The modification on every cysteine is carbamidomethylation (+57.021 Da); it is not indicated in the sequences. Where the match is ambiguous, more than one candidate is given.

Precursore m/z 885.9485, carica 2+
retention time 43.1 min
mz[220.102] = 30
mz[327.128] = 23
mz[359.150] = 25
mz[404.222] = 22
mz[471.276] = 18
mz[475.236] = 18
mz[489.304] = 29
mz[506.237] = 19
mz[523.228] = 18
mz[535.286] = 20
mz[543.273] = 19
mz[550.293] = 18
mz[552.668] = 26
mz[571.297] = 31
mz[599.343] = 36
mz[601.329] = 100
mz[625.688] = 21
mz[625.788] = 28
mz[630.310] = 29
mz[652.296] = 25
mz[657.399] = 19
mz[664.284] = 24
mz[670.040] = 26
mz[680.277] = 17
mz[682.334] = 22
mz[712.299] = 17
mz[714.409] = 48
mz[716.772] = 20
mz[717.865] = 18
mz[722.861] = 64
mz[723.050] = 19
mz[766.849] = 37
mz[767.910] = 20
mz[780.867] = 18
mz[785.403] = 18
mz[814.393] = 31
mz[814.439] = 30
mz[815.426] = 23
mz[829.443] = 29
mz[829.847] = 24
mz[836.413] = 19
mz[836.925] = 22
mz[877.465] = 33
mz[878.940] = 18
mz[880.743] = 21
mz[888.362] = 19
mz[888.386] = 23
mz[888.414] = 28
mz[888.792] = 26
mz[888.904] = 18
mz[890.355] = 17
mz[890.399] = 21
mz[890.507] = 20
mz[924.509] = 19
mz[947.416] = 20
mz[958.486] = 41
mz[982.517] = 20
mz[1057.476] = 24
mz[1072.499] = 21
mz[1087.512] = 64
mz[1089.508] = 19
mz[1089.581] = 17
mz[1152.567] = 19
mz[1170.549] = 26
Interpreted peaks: {"y5": 601.329, "y9": 1087.512, "y6": 714.409, "y8": 958.486, "b5": 571.297, "y7": 829.443, "b10-H2O": 1152.567, "y14^2+": 836.413}
Likeliest peptide: VLDKDLEEDIPEISR (confidence 90%)
Mods: none
Molecular formula: C76H127N19O29
Explained intensity: 21%
Bonds covered: 7 of 14
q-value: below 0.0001
Neutral mass: 1769.882 Da
Stretches of unproven order: L2-D5, P11-R15

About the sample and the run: Recorded for this sample: organism: Macaca fascicularis; material: sperm. Proteolytic enzyme: trypsin. MS used: timsTOF Pro.